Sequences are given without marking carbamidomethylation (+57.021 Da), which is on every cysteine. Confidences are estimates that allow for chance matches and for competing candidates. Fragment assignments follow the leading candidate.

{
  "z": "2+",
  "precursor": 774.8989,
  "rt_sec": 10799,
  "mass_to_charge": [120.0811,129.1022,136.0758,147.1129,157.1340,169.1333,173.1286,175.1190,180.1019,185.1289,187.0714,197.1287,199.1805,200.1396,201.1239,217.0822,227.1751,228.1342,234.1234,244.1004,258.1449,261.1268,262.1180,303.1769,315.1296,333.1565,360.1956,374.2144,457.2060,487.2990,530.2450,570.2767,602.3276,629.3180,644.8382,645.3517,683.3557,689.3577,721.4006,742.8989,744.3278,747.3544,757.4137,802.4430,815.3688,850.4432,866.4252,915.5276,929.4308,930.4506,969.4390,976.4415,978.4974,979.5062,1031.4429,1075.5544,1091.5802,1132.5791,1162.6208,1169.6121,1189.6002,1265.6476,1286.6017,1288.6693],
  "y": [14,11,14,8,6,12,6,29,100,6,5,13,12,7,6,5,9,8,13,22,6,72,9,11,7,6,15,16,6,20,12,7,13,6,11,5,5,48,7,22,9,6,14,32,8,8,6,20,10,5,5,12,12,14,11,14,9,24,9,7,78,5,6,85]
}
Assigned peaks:
157.1340: int LA-28
173.1286: int LS-28
175.1190: y1
185.1289: int LA
197.1287: b2-64
199.1805: int LL-28
201.1239: int LS
227.1751: int LL
261.1268: b2
303.1769: y2
360.1956: b3
374.2144: y3
487.2990: y4
602.3276: y5
644.8382: y12^2+
683.3557: b7-64
689.3577: y6
742.8989: precursor-64^2+
747.3544: b7
802.4430: y7
915.5276: y8
1075.5544: y9
1132.5791: y10
1189.6002: y11
1288.6693: y12
Sequence: LM[+15.9949]VGGCLLSDLAQR, 0.99
Theoretical neutral mass: 1547.7800 Da
Explained intensity: 57%
Bond coverage: 12 of 13
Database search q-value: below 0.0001
Measured neutral mass: 1547.783 Da

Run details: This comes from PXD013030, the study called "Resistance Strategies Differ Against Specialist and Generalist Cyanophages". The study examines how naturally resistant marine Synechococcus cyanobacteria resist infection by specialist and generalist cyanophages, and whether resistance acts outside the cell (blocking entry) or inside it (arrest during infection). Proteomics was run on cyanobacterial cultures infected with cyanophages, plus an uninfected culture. Experimental condition: organism: Synechococcus; treatment: cyanophage infection. The digest was prepared with trypsin. Measured on Q Exactive (HCD).